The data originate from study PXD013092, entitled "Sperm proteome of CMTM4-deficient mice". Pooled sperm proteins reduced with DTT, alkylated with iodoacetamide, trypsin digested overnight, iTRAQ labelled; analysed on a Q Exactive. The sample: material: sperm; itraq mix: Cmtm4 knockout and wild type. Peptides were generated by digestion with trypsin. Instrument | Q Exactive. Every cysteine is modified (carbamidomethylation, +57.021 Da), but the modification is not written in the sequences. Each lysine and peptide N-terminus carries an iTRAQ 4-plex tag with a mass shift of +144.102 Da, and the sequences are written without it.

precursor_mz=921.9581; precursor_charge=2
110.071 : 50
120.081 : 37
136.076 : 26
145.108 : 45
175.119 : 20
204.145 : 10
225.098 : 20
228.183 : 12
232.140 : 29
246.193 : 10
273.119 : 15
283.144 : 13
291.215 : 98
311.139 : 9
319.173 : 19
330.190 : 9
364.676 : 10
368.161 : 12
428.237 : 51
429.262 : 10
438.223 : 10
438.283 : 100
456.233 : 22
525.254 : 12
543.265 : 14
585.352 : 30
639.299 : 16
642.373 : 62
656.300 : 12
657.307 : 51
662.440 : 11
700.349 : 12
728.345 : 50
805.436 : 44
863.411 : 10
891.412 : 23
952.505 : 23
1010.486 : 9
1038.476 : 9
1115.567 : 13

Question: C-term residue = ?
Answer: K (lysine).

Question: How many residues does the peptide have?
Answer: A total of 13 residues.

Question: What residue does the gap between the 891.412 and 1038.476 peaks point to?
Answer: Taking the difference yields 147.064, in agreement with phenylalanine (F), residue mass 147.068.

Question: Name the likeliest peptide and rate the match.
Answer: SSHSNAYFYGFFK - secure, 99%

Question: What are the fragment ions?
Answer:
  110.071 imm H
  120.081 imm F
  136.076 imm Y
  145.108 intact tag
  204.145 a1
  225.098 internal-SH
  232.140 b1
  273.119 internal-SNA
  283.144 internal-YF-CO
  291.215 y1
  311.139 internal-YF
  319.173 b2
  364.676 b6^2
  368.161 internal-FYG
  428.237 a3
  438.223 b3-H2O
  438.283 y2
  456.233 b3
  525.254 b4-H2O
  543.265 b4
  585.352 y3
  639.299 b5-H2O
  642.373 y4
  657.307 b5
  700.349 a6
  728.345 b6
  805.436 y5
  863.411 a7
  891.412 b7
  952.505 y6
  1010.486 a8
  1038.476 b8
  1115.567 y7

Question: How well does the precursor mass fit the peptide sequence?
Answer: The calculated m/z comes out at 921.9563, for an error of +1.9 ppm.